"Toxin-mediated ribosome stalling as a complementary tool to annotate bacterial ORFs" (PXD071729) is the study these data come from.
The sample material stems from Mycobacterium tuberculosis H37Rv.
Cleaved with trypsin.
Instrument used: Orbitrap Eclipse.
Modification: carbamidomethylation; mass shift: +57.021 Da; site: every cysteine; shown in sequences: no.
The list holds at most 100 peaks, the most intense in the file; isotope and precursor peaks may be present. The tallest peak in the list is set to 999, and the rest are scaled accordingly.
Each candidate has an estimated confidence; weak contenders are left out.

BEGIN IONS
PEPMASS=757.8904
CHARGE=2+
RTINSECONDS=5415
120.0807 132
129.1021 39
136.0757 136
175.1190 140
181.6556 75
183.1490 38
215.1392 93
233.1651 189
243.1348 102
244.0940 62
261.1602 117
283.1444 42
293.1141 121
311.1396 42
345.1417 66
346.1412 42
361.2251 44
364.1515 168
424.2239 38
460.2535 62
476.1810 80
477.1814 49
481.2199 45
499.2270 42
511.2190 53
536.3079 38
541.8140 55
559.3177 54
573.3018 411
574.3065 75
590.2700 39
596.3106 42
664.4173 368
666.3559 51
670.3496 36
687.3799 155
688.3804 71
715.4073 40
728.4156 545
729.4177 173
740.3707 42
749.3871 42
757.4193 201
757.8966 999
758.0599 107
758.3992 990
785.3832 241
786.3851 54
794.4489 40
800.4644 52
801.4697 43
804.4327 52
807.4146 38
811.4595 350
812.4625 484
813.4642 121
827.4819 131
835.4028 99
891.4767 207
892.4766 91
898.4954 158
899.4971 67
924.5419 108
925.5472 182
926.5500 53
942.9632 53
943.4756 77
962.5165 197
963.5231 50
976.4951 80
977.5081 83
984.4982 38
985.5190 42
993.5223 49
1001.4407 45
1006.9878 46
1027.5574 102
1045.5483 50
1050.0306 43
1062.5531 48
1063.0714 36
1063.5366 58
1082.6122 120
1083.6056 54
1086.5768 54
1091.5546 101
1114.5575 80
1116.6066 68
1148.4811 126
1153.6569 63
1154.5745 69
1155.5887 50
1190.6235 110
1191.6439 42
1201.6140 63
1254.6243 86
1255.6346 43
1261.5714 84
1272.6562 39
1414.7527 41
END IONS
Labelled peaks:
* 175.1190 = y1 +R
* 728.4156 = y6
* 891.4767 = y7 +Y
* 962.5165 = y8 +A
* 1091.5546 = y9 +E
* 1254.6243 = y10 +Y
* 261.1602 = b2 +LF
* 424.2239 = b3 +Y
* 664.4173 = y6-64
* 827.4819 = y7-64
* 1027.5574 = y9-64
* 1190.6235 = y10-64
* 233.1651 = a2
* 346.1412 = YEA-18 internal
* 364.1515 = YEA internal
* 511.2190 = FYEA internal
* 120.0807 = imm F
* 136.0757 = imm Y
* 729.4177 = y6 13C
* 892.4766 = y7 13C
* 963.5231 = y8 13C
* 1255.6346 = y10 13C
Likeliest peptide: LFYEAYPPM(ox)VIR, probability 0.99
Mods: oxidation on M9
Formula: C73H107N15O18S
Share of listed intensity explained: 28%
Species: Mycobacterium tuberculosis
Order not fixed by the main ion series: L1-F2, P7-I11